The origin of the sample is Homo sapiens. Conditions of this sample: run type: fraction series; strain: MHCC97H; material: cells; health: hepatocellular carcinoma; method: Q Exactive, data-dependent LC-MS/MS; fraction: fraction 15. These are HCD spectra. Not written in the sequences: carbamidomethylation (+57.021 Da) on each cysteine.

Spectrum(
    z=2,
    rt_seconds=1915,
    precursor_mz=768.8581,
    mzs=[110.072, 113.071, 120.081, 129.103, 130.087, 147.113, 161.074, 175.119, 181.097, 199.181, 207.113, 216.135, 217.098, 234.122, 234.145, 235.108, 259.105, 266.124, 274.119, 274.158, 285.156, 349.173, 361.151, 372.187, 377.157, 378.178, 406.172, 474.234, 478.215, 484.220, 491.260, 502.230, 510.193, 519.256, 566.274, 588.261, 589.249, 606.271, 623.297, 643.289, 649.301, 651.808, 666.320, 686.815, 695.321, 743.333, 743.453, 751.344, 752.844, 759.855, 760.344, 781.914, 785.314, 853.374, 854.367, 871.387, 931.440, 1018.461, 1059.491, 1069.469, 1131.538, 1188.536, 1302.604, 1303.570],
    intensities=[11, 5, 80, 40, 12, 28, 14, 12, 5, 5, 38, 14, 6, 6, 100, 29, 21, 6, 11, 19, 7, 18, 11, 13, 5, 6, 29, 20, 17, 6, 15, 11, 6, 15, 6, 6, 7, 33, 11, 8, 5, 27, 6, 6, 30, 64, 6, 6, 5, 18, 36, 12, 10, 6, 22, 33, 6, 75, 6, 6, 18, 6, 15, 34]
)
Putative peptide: FSGNLFQHQEDSK
Certainty: secure, 99%
PTMs: none; Chemical formula: C67H97N19O23; Mass error: +0.8 ppm; Share of listed intensity explained: 87%; Backbone bonds with an ion: 12 of 12; Protein's organism: Homo sapiens
Fragment assignments:
- 110.072: Imm-H
- 120.081: Imm-F
- 129.103: y1-18
- 130.087: y1-17
- 147.113: y1
- 207.113: a2
- 216.135: y2-18
- 217.098: b2-18
- 234.145: y2
- 235.108: b2
- 259.105: int(SGN)
- 266.124: int(QH)
- 274.119: b3-18
- 285.156: int(GNL)
- 349.173: y3
- 372.187: int(SGNL)
- 378.178: a4
- 406.172: b4
- 478.215: y4
- 491.260: a5
- 502.230: b5-17
- 510.193: int(HQED)
- 519.256: b5
- 566.274: y9^2
- 588.261: y5-18
- 589.249: y5-17
- 606.271: y5
- 623.297: y10^2
- 643.289: b11-18^2
- 649.301: b6-17
- 651.808: y11^2
- 666.320: b6
- 686.815: y12-17^2
- 695.321: y12^2
- 743.333: y6
- 759.855: precursor-18^2
- 760.344: precursor-17^2
- 853.374: y7-18
- 854.367: y7-17
- 871.387: y7
- 931.440: b8
- 1018.461: y8
- 1059.491: b9
- 1131.538: y9
- 1188.536: b10
- 1302.604: y11
- 1303.570: b11